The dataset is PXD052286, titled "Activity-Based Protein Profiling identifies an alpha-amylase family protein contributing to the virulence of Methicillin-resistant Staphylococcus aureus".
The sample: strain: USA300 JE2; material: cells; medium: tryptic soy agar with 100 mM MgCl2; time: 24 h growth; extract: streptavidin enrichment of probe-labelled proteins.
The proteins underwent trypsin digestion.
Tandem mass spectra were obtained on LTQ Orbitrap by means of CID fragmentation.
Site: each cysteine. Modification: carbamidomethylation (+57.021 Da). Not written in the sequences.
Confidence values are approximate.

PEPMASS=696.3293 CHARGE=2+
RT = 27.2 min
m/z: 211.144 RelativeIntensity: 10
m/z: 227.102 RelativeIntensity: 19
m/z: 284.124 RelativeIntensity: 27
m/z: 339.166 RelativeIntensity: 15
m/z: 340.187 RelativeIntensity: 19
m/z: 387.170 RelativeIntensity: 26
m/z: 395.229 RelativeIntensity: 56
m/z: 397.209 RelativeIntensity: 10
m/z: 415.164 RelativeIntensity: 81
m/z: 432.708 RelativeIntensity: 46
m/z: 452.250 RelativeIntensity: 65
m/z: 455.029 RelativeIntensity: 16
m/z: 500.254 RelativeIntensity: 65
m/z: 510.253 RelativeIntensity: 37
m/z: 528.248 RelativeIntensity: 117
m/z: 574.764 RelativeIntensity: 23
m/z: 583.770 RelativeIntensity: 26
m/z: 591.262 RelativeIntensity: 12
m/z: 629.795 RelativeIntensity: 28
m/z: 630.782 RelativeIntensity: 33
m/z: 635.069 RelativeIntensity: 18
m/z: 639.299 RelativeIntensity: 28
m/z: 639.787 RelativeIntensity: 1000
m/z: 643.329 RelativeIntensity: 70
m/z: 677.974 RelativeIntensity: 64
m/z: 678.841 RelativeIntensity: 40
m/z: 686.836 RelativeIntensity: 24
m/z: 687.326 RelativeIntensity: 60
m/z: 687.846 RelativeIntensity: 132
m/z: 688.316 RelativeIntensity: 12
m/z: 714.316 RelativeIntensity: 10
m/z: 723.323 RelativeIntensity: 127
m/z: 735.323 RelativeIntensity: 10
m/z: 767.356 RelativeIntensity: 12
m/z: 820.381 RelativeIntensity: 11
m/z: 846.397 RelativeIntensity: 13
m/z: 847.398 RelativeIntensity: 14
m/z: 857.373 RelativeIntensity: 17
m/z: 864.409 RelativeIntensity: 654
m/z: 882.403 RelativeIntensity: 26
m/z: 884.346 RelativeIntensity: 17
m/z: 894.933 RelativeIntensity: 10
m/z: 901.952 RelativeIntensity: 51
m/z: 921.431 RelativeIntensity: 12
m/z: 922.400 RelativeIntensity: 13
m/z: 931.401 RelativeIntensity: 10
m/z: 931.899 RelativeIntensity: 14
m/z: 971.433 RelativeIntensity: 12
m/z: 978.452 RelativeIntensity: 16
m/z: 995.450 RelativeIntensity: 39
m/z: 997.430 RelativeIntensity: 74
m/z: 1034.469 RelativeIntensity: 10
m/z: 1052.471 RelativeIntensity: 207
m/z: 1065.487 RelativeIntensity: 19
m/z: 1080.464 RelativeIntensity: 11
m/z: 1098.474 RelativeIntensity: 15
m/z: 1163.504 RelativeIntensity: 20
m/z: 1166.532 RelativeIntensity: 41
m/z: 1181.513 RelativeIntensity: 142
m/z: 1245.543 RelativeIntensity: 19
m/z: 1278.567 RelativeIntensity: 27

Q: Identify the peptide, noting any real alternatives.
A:
1. IPEGMPQEDTFK | 0.99

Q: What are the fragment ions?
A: 211.144 = b2, 227.102 = internal-PE, 284.124 = internal-PEG, 340.187 = b3, 395.229 = y3, 397.209 = b4, 415.164 = internal-PEGM, 432.708 = y7++, 500.254 = a5, 510.253 = y4, 528.248 = b5, 591.262 = y10++, 630.782 = y11-H2O++, 639.299 = y5, 639.787 = y11++, 687.326 = prec-H2O++, 767.356 = y6, 846.397 = y7-H2O, 847.398 = y7-H2O isotope, 864.409 = y7, 882.403 = b8, 995.450 = y8, 997.430 = b9, 1034.469 = y9-H2O, 1052.471 = y9, 1080.464 = b10-H2O, 1098.474 = b10, 1163.504 = y10-H2O, 1181.513 = y10, 1245.543 = b11, 1278.567 = y11

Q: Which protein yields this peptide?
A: Quinone oxidoreductase (curA, A0A8G2M9N6), residues 12 to 23 (not unique: other genes encoding it, 5).